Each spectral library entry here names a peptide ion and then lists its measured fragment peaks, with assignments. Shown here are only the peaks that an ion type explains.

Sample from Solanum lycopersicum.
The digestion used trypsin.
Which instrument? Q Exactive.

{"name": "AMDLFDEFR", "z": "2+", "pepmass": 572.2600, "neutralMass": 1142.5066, "peaks": {"120.081": [57, "imm. F"], "175.090": [91, "a2"], "175.119": [29, "y1"], "201.123": [62, "internal DL-CO"], "203.085": [39, "b2"], "229.119": [13, "internal DL"], "247.075": [13, "internal MD"], "318.112": [46, "b3"], "322.188": [41, "y2"], "451.227": [14, "y3"], "566.259": [12, "y4"], "713.326": [59, "y5"], "826.412": [50, "y6"], "941.433": [100, "y7"]}}
Chance of being right: 99%

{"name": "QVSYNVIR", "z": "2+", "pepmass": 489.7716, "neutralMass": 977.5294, "peaks": {"112.087": [2, "imm. R-NH3"], "136.076": [41, "imm. Y"], "158.092": [8, "y1-NH3"], "175.119": [35, "y1"], "200.139": [30, "a2"], "210.124": [13, "b2-H2O"], "211.108": [2, "b2-NH3"], "223.108": [24, "internal SY-CO"], "228.134": [6, "b2"], "251.103": [7, "internal SY"], "271.175": [3, "y2-NH3"], "288.204": [12, "y2"], "297.154": [2, "b3-H2O"], "298.137": [2, "b3-NH3"], "365.147": [9, "internal SYN"], "387.273": [11, "y3"], "464.212": [6, "internal VSYN"], "480.767": [22, "precursor-H2O²⁺"], "484.285": [6, "y4-NH3"], "501.314": [41, "y4"], "574.261": [5, "b5-H2O"], "647.355": [2, "y5-NH3"], "664.380": [19, "y5"], "673.330": [3, "b6-H2O"], "674.315": [2, "b6-NH3"], "734.385": [2, "y6-NH3"], "751.410": [100, "y6"], "850.481": [3, "y7"]}}
Chance of being right: 99%

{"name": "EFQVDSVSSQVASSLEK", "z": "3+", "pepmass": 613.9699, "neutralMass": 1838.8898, "peaks": {"120.081": [30, "imm. F"], "129.103": [21, "y1-H2O"], "130.086": [9, "y1-NH3"], "147.076": [8, "internal SS-CO"], "147.113": [16, "y1"], "157.061": [9, "internal SS-H2O"], "159.113": [11, "internal SV-CO"], "171.113": [4, "internal VA"], "173.129": [13, "internal SL-CO"], "175.072": [11, "internal SS"], "183.113": [12, "internal SL-H2O"], "187.108": [13, "internal SV"], "200.139": [10, "internal QV-CO"], "201.124": [8, "internal SL"], "216.098": [20, "internal SQ"], "228.135": [4, "internal QV"], "243.132": [4, "internal LE"], "249.123": [23, "a2"], "258.145": [15, "y2-H2O"], "259.108": [19, "b2-H2O"], "276.134": [10, "internal FQ"], "276.157": [11, "y2"], "284.125": [13, "internal VDS-H2O"], "285.121": [8, "internal SSQ-H2O"], "302.135": [10, "internal VDS"], "303.132": [4, "internal SSQ"], "343.161": [5, "internal QVD"], "387.166": [65, "b3-H2O"], "389.242": [10, "y3"], "402.199": [7, "internal VSSQ"], "405.176": [17, "b3"], "476.272": [13, "y4"], "486.235": [14, "b4-H2O"], "504.243": [7, "b4"], "563.304": [38, "y5"], "634.340": [100, "y6"], "688.295": [11, "b6-H2O"], "706.306": [10, "b6"], "733.410": [59, "y7"], "787.369": [4, "b7-H2O"], "844.446": [16, "y8-NH3"], "861.465": [13, "y8"], "931.476": [4, "y9-NH3"], "948.501": [13, "y9"], "1018.509": [7, "y10-NH3"], "1035.533": [24, "y10"]}}
Chance of being right: 99%